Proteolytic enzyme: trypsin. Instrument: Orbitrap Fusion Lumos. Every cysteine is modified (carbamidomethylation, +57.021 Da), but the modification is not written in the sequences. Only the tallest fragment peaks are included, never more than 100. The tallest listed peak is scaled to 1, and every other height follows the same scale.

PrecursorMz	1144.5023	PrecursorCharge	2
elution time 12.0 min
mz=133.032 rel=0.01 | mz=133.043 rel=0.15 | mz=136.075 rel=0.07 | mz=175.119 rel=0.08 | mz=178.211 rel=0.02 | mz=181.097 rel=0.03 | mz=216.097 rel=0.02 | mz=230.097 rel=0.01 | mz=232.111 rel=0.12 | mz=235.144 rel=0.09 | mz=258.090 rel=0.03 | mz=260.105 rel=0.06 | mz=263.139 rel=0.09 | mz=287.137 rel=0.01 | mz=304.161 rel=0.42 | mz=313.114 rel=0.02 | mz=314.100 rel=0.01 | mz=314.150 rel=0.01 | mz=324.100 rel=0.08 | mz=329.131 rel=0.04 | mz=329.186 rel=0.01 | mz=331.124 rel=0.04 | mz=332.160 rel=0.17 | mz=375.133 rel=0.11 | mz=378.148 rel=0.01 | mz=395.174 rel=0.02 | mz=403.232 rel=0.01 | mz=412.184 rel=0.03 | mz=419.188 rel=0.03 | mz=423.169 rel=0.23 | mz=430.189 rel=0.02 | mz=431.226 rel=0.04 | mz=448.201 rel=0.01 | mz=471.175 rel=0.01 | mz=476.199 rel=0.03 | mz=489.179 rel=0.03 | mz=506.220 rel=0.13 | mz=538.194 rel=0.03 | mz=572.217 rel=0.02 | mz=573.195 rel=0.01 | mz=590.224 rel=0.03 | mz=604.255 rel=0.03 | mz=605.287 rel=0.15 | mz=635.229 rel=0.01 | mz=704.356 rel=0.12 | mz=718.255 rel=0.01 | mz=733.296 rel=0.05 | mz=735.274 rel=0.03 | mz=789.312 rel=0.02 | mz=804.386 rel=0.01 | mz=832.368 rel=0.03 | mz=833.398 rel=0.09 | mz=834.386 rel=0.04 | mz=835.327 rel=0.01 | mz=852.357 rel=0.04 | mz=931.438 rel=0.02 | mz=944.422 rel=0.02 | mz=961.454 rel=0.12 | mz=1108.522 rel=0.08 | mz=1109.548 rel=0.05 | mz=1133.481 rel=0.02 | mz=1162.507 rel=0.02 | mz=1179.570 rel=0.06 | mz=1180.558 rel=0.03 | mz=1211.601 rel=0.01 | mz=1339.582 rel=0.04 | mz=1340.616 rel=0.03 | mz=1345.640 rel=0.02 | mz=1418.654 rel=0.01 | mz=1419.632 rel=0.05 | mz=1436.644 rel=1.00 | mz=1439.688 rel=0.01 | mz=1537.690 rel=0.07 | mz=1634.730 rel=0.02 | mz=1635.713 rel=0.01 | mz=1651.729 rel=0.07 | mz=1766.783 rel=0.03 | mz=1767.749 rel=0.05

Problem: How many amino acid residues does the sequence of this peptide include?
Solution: Residue count: 19.

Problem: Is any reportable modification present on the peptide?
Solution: No modification to report.

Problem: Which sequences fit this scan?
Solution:
1) VYCVDNTPCAFQEVVSDER (prob. 99%)

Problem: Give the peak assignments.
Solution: 175.119 is y1 | 304.161 is y2 | 419.188 is y3 | 506.220 is y4 | 605.287 is y5 | 704.356 is y6 | 833.398 is y7 | 961.454 is y8 | 1108.522 is y9 | 1179.570 is y10 | 1339.582 is y11 | 1436.644 is y12 | 1537.690 is y13 | 1651.729 is y14 | 263.139 is b2 | 423.169 is b3 | 852.357 is b7 | 287.137 is y2-NH3 | 944.422 is y8-NH3 | 733.296 is b6-H2O | 835.327 is b7-NH3 | 235.144 is a2 | 395.174 is a3 | 216.097 is internal NT | 230.097 is internal PC-CO | 232.111 is internal CV-CO | 258.090 is internal PC | 260.105 is internal CV | 313.114 is internal DNT-H2O | 324.100 is internal YC | 331.124 is internal DNT | 375.133 is internal CVD | 430.189 is internal VDNT | 476.199 is internal PCAF | 538.194 is internal YCVD | 604.255 is internal PCAFQ | 133.043 is immonium C(cam) | 136.075 is immonium Y

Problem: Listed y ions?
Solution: y1, y2, y3, y4, y5, y6, y7, y8, y9, y10, y11, y12, y13 and y14.